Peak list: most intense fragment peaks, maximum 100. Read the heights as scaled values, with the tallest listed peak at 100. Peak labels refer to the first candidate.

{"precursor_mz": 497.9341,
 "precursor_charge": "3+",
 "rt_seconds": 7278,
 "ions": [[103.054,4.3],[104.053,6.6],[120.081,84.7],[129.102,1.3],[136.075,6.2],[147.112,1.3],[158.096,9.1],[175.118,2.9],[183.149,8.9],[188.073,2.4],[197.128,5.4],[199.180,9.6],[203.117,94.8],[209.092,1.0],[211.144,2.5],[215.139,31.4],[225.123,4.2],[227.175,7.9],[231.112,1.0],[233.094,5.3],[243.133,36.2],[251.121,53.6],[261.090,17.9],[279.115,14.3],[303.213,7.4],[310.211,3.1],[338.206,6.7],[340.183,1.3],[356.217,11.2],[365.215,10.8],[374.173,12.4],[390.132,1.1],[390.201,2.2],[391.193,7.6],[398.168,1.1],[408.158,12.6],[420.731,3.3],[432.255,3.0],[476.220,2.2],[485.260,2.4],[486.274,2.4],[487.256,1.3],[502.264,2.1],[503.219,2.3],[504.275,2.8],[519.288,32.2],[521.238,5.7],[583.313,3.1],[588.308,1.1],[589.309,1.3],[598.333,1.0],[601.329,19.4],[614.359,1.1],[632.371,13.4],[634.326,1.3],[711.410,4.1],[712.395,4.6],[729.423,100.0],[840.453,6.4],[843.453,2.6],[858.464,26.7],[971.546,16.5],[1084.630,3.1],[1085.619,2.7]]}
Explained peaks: {"147.112": "y1", "303.213": "y2", "432.255": "y3", "519.288": "y4", "632.371": "y5", "729.423": "y6", "365.215": "y6²⁺", "858.464": "y7", "971.546": "y8", "486.274": "y8²⁺", "1084.630": "y9", "279.115": "b2", "408.158": "b3", "521.238": "b4", "634.326": "b5", "129.102": "y1-H2O", "502.264": "y4-NH3", "614.359": "y5-H2O", "711.410": "y6-H2O", "712.395": "y6-NH3", "840.453": "y7-H2O", "420.731": "y7-H2O²⁺", "598.333": "y10-H2O²⁺", "251.121": "a2", "183.149": "PL-CO internal", "199.180": "LL-CO internal", "211.144": "PL internal", "215.139": "EL-CO internal", "225.123": "EL-H2O internal", "227.175": "LL internal", "233.094": "ME-CO internal", "243.133": "EL internal", "261.090": "ME internal", "338.206": "ELL-H2O internal", "340.183": "LEP internal", "356.217": "ELL internal", "374.173": "MEL internal", "485.260": "ELLE internal", "487.256": "MELL internal", "104.053": "imm M", "120.081": "imm F"}
Hits:
1. FMELLEPLSERK (very strong, 99%)
Modifications: none; Calculated monoisotopic mass: 1490.7803 Da; Intensity explained: 76%; Backbone bonds with an ion: 10 of 11; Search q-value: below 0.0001; Source protein: Spectrin beta chain, non-erythrocytic 1 (Sptbn1, Q62261); Location: 1467-1478; Order taken from the database: F1-M2

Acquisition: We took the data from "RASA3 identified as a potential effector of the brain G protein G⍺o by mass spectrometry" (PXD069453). Origin (species): Mus musculus. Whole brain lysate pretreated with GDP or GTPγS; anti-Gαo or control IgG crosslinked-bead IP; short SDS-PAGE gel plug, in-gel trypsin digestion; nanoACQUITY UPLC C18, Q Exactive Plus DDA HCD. Recorded for this sample: material: whole brain lysate immunoprecipitate; treatment: control IgG IP; extract: gel plug in-gel tryptic digest. Proteins were subjected to digestion with trypsin. Data were collected on Q Exactive Plus.